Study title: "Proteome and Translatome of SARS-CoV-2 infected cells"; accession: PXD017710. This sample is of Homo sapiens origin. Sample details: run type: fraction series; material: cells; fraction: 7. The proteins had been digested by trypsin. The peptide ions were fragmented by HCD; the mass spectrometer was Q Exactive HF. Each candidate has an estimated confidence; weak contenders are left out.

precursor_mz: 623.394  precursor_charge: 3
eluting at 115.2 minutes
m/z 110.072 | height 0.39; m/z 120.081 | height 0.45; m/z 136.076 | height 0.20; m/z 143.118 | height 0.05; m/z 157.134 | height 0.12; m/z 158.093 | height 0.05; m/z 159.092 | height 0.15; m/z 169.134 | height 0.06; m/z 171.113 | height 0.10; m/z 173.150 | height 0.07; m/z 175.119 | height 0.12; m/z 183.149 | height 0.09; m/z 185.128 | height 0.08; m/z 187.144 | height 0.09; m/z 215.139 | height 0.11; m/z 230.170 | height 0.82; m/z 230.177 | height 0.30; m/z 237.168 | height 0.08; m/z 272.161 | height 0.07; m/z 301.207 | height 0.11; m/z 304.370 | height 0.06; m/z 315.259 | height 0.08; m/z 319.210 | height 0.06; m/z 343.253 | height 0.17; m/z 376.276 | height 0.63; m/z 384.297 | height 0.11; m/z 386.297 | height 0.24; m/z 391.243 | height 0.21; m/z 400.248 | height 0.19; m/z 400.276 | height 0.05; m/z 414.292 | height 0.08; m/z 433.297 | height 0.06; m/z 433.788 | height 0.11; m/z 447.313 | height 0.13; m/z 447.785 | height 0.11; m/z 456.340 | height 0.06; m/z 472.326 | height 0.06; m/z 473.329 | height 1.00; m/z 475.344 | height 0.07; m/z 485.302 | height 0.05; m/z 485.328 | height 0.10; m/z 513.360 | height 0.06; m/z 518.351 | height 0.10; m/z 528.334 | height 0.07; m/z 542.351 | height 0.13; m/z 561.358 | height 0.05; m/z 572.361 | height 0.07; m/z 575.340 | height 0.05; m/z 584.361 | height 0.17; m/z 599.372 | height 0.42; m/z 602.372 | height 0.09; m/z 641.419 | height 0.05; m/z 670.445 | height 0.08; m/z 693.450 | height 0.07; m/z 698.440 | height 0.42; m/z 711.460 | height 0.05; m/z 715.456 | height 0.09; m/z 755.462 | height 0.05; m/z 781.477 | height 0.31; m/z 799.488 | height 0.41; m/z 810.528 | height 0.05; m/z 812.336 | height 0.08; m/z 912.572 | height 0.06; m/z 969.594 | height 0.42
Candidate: (+229.16)-ALAGGVTLGLAIEPK(+229.16), near certain, 99%
Mods: a TMT 6/10/11-plex tag on the N-terminus and a TMT 6/10/11-plex tag on K15
Intensity explained: 60%
Bonds covered: 13 of 14
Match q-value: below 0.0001
Organism: Homo sapiens
Residues whose order the peaks leave open: L10-A11
Peak identities: 143.118 int. LG-CO | 157.134 int. LA-CO | 171.113 int. LG | 185.128 int. LA | 187.144 int. TL-CO | 215.139 int. TL | 230.170 tag ion | 237.168 y2++ | 272.161 int. TLG | 301.207 b1 | 376.276 y1 | 386.297 a2 | 414.292 b2 | 473.329 y2 | 485.328 b3 | 542.351 b4 | 584.361 y3-H2O | 599.372 b5 | 602.372 y3 | 670.445 a6 | 698.440 b6 | 715.456 y4 | 781.477 b7-H2O | 799.488 b7 | 912.572 b8 | 969.594 b9